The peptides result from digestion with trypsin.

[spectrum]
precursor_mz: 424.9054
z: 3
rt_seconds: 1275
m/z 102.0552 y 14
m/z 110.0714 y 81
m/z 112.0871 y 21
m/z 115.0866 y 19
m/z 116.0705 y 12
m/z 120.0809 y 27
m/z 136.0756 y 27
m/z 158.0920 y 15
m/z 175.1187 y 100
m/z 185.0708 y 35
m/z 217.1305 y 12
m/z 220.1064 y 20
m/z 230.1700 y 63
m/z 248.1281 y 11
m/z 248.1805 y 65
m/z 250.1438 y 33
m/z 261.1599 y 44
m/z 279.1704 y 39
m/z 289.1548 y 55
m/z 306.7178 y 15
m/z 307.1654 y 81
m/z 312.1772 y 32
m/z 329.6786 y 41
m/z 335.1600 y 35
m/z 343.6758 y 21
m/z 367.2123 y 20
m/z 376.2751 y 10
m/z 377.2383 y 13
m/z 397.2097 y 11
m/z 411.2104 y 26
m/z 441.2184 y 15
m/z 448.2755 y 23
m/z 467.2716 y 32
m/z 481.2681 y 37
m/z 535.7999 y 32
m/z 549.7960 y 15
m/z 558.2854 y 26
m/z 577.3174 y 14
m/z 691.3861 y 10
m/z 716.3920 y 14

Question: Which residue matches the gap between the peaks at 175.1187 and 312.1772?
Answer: Gap 137.0585: histidine (H), residue mass 137.0589.

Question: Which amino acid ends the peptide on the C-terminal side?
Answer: It is arginine (R).

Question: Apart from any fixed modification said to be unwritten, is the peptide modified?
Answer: Yes, the peptide is modified: a TMT 6/10/11-plex tag on the N-terminus.

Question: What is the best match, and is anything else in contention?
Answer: (+229.16)-FAERVEHR (0.99)

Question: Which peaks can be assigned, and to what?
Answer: 175.1187 -> y1 | 312.1772 -> y2 | 441.2184 -> y3 | 377.2383 -> b1 | 448.2755 -> b2 | 577.3174 -> b3 | 367.2123 -> b4++ | 481.2681 -> b6++ | 549.7960 -> b7++ | 158.0920 -> y1-NH3 | 716.3920 -> b4-NH3 | 102.0552 -> immonium E | 110.0714 -> immonium H | 112.0871 -> immonium R-NH3 | 120.0809 -> immonium F | 230.1700 -> cleaved tag

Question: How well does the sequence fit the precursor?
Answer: With a calculated m/z of 424.9052, the error comes to +0.5 ppm.

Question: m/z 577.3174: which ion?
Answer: The m/z 577.3174 peak is b3, meaning the first 3 residues (FAE), charge 1+.

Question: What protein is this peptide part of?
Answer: 40S ribosomal protein S3 (PF3D7_1465900, Q8IKH8), residues 88 to 95.